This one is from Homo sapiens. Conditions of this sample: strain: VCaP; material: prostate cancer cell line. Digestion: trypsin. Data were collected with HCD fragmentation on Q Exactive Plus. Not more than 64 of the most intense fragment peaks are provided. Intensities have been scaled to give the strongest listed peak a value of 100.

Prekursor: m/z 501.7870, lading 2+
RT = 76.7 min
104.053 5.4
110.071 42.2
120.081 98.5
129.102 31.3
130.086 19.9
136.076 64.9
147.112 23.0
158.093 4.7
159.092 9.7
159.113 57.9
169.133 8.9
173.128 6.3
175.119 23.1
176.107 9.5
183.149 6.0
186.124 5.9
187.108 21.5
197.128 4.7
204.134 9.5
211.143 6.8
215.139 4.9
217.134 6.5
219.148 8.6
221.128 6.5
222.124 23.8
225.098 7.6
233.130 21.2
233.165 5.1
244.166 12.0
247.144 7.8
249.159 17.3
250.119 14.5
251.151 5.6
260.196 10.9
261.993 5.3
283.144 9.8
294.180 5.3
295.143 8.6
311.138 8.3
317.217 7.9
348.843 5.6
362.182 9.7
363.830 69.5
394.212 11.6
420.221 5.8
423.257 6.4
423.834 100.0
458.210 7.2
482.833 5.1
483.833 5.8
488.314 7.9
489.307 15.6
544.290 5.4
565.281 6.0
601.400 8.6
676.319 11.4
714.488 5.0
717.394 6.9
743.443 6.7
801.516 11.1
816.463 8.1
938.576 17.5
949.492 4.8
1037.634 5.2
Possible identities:
1) SVVFFYIK (prob. 0.99)
Error: +0.8 ppm
Share of listed intensity explained: 36%
Cleavages seen: 5 of 7
Source protein: E3 ubiquitin-protein ligase RNF123 (RNF123, Q5XPI4)
Order not fixed by the main ion series: S1-V2
Annotation: F immonium = 120.081, y(1)-H2O = 129.102, y(1)-NH3 = 130.086, Y immonium = 136.076, y(1) = 147.112, a(2) = 159.113, b(2) = 187.108, y(2) = 260.196, int. VFF = 394.212, y(3) = 423.257, y(5) = 717.394, y(6) = 816.463